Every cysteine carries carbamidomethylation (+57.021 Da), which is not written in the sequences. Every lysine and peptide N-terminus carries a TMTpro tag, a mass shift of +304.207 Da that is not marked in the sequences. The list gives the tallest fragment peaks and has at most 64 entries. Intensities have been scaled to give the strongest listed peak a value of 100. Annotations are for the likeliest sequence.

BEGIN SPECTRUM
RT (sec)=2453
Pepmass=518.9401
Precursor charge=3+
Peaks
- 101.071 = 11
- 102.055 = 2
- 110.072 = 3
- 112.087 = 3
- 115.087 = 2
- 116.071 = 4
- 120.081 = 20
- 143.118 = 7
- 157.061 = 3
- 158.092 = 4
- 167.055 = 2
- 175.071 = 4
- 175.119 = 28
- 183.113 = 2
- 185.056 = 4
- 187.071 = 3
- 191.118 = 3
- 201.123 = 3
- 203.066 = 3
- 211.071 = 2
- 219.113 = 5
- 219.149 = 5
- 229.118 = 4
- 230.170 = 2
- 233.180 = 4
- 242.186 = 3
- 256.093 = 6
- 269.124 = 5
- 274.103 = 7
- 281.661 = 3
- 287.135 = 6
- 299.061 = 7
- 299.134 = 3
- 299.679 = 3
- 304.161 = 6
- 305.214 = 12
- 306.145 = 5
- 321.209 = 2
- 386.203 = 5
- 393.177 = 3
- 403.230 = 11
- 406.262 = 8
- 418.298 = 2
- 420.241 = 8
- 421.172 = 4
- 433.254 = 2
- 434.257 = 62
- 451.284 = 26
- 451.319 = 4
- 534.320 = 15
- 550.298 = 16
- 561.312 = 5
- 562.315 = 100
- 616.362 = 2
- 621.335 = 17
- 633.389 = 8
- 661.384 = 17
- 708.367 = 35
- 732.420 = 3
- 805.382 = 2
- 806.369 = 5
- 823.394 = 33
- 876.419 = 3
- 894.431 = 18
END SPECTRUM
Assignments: 175.119 is y1, 304.161 is y2, 403.230 is y3, 550.298 is y4, 621.335 is y5, 708.367 is y6, 823.394 is y7, 894.431 is y8, 434.257 is b1, 562.315 is b2, 661.384 is b3, 732.420 is b4, 158.092 is y1-NH3, 287.135 is y2-NH3, 386.203 is y3-NH3, 805.382 is y7-H2O, 806.369 is y7-NH3, 876.419 is y8-H2O, 406.262 is a1, 534.320 is a2, 633.389 is a3, 175.071 is int N[Deamidated]S-CO, 185.056 is int N[Deamidated]S-H2O, 187.071 is int AN[Deamidated], 191.118 is int AF-CO, 201.123 is int VE-CO, 203.066 is int N[Deamidated]S, 219.113 is int AF, 229.118 is int VE, 256.093 is int AN[Deamidated]S-H2O, 274.103 is int AN[Deamidated]S, 306.145 is int SAF, 421.172 is int N[Deamidated]SAF, 101.071 is imm(Q), 102.055 is imm(E), 112.087 is imm(R-NH3), 120.081 is imm(F), 305.214 is cleaved tag
Best match: EQVAN[Deamidated]SAFVER (prob. 0.99)
Modified residues: deamidation on N5
Formula: C61[13C]7H108N16[15N]2O23
Theoretical neutral mass: 1553.8010 Da
Precursor error: -1.6 ppm
Explained intensity: 81%
Bond coverage: 10 of 10

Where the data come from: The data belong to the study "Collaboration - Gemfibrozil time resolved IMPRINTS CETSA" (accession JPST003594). The sample under study is from Homo sapiens. Experimental condition: strain: PC3; fraction: 18. The protein sample was treated with trypsin for digestion. Spectra were acquired by HCD fragmentation; the instrument was Q Exactive.